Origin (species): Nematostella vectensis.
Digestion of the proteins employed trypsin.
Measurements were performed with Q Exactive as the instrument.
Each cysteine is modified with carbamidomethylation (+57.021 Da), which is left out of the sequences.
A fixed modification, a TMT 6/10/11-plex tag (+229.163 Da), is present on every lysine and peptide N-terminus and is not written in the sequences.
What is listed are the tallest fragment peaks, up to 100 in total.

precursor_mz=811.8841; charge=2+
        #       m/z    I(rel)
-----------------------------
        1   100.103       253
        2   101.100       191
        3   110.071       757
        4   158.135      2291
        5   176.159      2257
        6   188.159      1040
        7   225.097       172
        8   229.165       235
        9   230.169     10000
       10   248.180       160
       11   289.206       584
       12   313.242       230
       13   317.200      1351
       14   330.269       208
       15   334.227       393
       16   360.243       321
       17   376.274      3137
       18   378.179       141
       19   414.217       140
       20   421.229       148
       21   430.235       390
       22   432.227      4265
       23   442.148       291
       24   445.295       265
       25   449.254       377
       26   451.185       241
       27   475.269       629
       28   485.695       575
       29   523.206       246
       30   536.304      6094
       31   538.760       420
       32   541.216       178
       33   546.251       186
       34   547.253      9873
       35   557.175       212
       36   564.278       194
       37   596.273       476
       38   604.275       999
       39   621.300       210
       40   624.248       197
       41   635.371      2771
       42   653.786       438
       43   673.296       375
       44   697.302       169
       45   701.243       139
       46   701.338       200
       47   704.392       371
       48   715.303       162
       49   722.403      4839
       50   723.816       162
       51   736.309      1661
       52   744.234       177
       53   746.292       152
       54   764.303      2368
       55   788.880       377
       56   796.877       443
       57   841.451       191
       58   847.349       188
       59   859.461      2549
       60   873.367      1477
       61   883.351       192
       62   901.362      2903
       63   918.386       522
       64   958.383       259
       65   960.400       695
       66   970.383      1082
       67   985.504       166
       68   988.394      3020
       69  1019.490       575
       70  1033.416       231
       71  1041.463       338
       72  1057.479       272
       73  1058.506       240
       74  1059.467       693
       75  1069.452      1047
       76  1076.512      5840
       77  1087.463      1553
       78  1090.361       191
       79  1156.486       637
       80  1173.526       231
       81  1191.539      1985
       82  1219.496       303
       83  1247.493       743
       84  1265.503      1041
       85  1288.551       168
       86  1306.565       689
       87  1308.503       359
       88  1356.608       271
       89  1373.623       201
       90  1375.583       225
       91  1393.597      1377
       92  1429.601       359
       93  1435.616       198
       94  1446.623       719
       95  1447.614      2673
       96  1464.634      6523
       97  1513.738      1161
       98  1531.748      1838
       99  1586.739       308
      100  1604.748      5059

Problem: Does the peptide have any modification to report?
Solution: No reportable modification.

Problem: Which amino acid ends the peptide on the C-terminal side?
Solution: Lysine [K].

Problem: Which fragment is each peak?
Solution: [(110.071, "H immonium"), (225.097, "internal HS"), (230.169, "cleaved tag"), (289.206, "a1"), (317.200, "b1"), (376.274, "y1"), (414.217, "b2-H2O"), (421.229, "y5-H2O(2+)"), (430.235, "y5(2+)"), (432.227, "b2"), (442.148, "internal GCHS"), (451.185, "b6(2+)"), (485.695, "b7-H2O(2+)"), (536.304, "y2"), (538.760, "y7(2+)"), (547.253, "b3"), (596.273, "y8(2+)"), (604.275, "b4"), (624.248, "b9(2+)"), (635.371, "y3"), (653.786, "y9(2+)"), (704.392, "y4-H2O"), (722.403, "y4"), (736.309, "a5"), (746.292, "b5-H2O"), (764.303, "b5"), (841.451, "y5-H2O"), (859.461, "y5"), (873.367, "a6"), (883.351, "b6-H2O"), (901.362, "b6"), (960.400, "a7"), (970.383, "b7-H2O"), (988.394, "b7"), (1019.490, "y6"), (1058.506, "y7-H2O"), (1059.467, "a8"), (1069.452, "b8-H2O"), (1076.512, "y7"), (1087.463, "b8"), (1173.526, "y8-H2O"), (1191.539, "y8"), (1219.496, "a9"), (1247.493, "b9"), (1288.551, "y9-H2O"), (1306.565, "y9")]

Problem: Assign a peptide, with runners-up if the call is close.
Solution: SDDGCHSVCK
Match confidence: high, 99%

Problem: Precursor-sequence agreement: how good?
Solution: Calc. m/z 811.8870, error -3.6 ppm.

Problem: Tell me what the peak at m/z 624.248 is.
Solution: The peak at m/z 624.248 is the ion b9(2+), which here means the first 9 residues (SDDGCHSVC), charge 2+.